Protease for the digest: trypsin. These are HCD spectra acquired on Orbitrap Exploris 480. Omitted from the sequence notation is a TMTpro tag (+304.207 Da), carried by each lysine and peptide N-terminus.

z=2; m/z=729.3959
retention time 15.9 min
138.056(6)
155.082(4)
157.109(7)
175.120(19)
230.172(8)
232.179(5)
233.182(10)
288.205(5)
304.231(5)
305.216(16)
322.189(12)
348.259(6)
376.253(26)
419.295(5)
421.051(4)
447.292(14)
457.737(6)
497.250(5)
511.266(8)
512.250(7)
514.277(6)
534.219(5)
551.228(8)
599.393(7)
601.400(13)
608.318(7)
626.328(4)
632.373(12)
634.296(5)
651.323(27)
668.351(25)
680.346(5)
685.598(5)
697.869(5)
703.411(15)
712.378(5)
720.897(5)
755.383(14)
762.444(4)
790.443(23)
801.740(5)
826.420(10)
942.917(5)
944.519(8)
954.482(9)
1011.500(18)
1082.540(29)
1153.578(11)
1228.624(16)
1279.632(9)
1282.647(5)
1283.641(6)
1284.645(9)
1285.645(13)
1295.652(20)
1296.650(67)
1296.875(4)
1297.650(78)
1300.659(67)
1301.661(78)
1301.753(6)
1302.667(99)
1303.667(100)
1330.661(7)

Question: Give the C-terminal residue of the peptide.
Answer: R, arginine.

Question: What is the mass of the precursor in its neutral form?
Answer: 1456.777 Da, from (m/z − 1.00728) × 2.

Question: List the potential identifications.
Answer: AAGGAASPGPGGGAR
Reliability: secure

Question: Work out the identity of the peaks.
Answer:
* 157.109 = y1-H2O
* 175.120 = y1
* 305.216 = cleaved tag
* 348.259 = a1
* 376.253 = b1
* 419.295 = a2
* 447.292 = b2
* 497.250 = y6-NH3
* 514.277 = y6
* 632.373 = b5
* 651.323 = y8-NH3
* 668.351 = y8
* 703.411 = b6
* 755.383 = y9
* 762.444 = a7
* 790.443 = b7
* 826.420 = y10
* 944.519 = b9
* 954.482 = y12
* 1011.500 = y13
* 1082.540 = y14

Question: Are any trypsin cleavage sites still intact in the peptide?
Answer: Missed cleavages: none.

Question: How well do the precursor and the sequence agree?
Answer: A theoretical m/z of 729.3926 puts the error at +4.5 ppm.

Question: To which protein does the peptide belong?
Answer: OTU domain-containing protein 7A (Otud7a, Q8R554), residues 743 to 757.

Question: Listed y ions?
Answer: y1, y6, y8, y9, y10, y12, y13 and y14.